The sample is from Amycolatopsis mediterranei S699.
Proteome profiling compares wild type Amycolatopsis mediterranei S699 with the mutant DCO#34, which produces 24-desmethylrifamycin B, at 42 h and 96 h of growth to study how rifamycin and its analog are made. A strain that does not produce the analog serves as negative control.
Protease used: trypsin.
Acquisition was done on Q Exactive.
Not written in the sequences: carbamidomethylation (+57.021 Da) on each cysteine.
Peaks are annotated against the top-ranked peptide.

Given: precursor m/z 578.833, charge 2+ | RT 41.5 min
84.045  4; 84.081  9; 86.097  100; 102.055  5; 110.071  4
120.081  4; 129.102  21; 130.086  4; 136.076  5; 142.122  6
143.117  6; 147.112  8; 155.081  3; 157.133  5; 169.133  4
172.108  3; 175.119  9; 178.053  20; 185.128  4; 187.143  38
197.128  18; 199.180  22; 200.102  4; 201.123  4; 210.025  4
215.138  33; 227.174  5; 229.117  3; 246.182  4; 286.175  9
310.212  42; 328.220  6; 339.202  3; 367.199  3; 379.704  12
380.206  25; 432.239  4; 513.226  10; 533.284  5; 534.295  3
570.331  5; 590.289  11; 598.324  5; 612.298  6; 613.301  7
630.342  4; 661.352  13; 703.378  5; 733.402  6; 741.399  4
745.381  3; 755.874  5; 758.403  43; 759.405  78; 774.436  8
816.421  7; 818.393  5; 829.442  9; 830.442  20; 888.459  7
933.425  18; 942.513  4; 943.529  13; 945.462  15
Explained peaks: y1 +K 147.112 | y2 +V 246.182 | y4 +GE 432.239 | y5 +T 533.284 | y7 +GA 661.352 | y8 +P 758.403 | y8^2+ 379.704 | y9 +A 829.442 | y10 +L 942.513 | b2 +LT 215.138 | b3 +L 328.220 | y1-18 129.102 | y1-17 130.086 | b2-18 197.128 | b3-18 310.212 | a2 187.143 | internal PG 155.081 | internal LA-28 157.133 | internal LA 185.128 | internal EV-28 201.123 | internal EV 229.117 | internal TLA 286.175 | internal LAPG 339.202 | internal PGATGE 513.226 | Imm-E-18 84.045 | Imm-K-17 84.081 | Imm-L/I 86.097 | Imm-E 102.055
Proposed peptide: LTLAPGATGEVK (99%)
Mods: none
Theoretical neutral mass: 1155.6499 Da
Intensity explained: 54%
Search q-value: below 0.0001
Protein's organism: Amycolatopsis mediterranei